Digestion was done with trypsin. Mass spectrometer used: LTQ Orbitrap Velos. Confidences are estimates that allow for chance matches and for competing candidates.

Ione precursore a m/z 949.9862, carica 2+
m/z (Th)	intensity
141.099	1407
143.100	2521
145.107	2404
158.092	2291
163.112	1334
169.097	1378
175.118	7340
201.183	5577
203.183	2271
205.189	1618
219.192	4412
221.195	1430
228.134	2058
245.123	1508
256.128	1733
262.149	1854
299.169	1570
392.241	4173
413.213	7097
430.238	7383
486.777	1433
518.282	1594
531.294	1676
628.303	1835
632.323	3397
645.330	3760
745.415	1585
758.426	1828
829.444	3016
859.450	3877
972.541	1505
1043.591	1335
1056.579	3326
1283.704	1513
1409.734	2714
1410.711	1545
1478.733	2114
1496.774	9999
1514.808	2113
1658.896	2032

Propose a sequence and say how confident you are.
(itraq8)-SGS(ph)NINLAINTPASR, probability 98%

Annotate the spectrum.
175.12 y1 +R | 262.15 y2 +S | 430.24 y4 +PA | 531.29 y5 +T | 645.33 y6 +N | 758.43 y7 +I | 829.44 y8 +A | 1056.58 y10 +NL | 1283.70 y12 +NI | 392.24 b1 +(itraq8)-S | 158.09 y1-17 | 245.12 y2-17 | 413.21 y4-17 | 628.30 y6-17 | 1409.73 y14-98 | 518.28 b3-98 | 632.32 b4-98 | 745.42 b5-98 | 859.45 b6-98 | 972.54 b7-98 | 1043.59 b8-98 | 169.10 int(PA) | 228.13 int(NI) | 256.13 int(PAS) | 299.17 int(NLA)